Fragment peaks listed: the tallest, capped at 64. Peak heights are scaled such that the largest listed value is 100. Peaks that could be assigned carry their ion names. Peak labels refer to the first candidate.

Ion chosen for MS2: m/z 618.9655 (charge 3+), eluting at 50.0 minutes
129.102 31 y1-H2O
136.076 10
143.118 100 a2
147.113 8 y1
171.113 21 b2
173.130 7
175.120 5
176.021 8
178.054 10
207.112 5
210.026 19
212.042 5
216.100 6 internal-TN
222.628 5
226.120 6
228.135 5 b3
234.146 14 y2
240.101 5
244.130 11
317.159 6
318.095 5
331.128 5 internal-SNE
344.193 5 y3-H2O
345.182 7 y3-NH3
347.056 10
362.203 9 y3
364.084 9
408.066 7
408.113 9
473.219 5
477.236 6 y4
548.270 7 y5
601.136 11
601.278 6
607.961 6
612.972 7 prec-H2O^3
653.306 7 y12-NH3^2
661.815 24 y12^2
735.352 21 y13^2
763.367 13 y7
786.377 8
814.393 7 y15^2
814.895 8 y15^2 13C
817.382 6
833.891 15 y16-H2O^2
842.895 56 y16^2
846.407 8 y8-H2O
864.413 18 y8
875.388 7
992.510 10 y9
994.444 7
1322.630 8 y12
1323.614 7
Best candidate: GLGGTFSNEKTNTADQSK 0.99
Formula: C76H123N23O31
Mass error: -0.5 ppm
Explained intensity: 68%
Backbone bonds with an ion: 12 of 17
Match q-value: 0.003
Measured neutral mass: 1853.875 Da
Residues the ladder does not order: G1-L2, G4-T5, S7-E9, N12-T13

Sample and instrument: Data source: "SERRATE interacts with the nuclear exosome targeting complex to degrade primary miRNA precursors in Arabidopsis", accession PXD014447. Sample from Arabidopsis thaliana. The enzyme used for digestion was trypsin. The experiment used Q Exactive as its mass spectrometer.